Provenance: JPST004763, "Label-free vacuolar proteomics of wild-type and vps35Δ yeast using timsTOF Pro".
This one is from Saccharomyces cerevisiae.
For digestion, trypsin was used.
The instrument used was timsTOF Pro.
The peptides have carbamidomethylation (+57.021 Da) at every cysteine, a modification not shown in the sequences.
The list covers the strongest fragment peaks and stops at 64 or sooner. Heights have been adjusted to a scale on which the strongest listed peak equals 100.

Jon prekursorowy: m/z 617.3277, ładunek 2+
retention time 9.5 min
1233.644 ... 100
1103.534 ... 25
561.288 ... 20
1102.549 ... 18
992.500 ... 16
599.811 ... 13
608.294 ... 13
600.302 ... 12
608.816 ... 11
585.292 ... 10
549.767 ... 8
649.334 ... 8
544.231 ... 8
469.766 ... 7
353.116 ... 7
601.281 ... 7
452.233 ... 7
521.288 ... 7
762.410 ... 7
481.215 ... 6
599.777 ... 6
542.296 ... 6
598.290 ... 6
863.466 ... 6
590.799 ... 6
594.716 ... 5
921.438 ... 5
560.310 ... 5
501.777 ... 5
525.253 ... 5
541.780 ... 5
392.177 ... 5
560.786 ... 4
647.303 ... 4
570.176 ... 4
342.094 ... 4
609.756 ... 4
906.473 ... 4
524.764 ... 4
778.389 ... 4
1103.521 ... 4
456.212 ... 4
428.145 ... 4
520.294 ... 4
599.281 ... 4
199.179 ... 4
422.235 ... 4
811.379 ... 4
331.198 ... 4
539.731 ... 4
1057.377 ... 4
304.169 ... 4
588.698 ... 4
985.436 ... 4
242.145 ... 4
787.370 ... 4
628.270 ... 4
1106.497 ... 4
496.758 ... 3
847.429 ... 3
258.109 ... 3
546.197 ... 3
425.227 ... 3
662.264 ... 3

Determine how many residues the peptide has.
10 residues long.

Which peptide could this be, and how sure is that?
LQETLENMKK
Confidence: firm, 99%

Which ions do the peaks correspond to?
242.145: b2 | 496.758: y8²⁺ | 520.294: y4 | 560.786: y9²⁺ | 608.816: precursor-NH3²⁺ | 649.334: y5 | 762.410: y6 | 811.379: b7-NH3 | 863.466: y7 | 992.500: y8 | 1102.549: y9-H2O | 1103.534: y9-NH3 | 1233.644: precursor

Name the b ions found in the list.
b2.

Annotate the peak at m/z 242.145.
Peak m/z 242.145 -> b2: the first 2 residues (LQ), charge 1+.